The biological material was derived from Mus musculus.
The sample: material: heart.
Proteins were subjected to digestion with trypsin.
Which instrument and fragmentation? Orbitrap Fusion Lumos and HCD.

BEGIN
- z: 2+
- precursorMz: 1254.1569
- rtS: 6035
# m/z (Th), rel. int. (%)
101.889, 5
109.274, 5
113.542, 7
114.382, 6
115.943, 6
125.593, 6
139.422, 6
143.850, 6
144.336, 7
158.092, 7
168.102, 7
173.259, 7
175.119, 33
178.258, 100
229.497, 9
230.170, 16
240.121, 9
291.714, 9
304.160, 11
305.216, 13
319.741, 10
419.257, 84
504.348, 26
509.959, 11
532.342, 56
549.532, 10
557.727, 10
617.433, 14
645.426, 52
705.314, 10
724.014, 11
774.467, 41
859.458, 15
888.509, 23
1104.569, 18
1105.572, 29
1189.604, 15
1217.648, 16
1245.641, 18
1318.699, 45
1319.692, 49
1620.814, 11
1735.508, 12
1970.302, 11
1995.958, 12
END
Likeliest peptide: (+304.21)-NLLENWDTLGSTVSQLQER, secure, 99%
Formula: C102[13C]7H176N28[15N]2O37; Calculated monoisotopic mass: 2506.2988 Da; Mass error: +0.2 ppm; Bond coverage: 11 of 18; From protein: Apolipoprotein A-I (Apoa1, Q00623); Taxon: Mus musculus; Neutral mass: 2506.299 Da
Fragment annotation: 158.092 [y1-NH3]; 175.119 [y1]; 304.160 [y2]; 305.216 [cleaved tag]; 419.257 [b1]; 504.348 [a2]; 532.342 [b2]; 617.433 [a3]; 645.426 [b3]; 774.467 [b4]; 859.458 [y7]; 888.509 [b5]; 1104.569 [y10]; 1189.604 [b7]; 1217.648 [y11]; 1245.641 [parent-NH3++]; 1318.699 [y12]; 1319.692 [y12 M+1]